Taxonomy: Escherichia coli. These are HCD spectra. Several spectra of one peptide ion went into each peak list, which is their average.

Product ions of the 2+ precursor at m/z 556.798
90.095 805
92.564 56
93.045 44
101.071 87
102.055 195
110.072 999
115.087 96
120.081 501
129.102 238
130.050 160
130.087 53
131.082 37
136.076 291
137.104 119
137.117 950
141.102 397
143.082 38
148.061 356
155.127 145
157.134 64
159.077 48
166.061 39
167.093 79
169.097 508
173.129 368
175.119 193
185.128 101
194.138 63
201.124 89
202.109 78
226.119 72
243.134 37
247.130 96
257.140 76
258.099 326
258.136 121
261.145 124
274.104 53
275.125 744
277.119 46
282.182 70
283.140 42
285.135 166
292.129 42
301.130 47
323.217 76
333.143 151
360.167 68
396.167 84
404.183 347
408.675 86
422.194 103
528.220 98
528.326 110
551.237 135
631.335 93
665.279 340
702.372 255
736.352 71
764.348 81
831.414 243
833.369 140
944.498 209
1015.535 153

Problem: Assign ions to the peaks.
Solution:
  101.071 imm Q
  102.055 imm E
  141.102 a_2+
  169.097 b_2+
  175.119 y_1+
  282.182 b_3+
  528.326 y_4+
  631.335 y_5+
  702.372 y_6+
  831.414 y_7+
  944.498 y_8+
  1015.535 y_9+

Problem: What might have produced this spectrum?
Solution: PALEACPQKR (99%)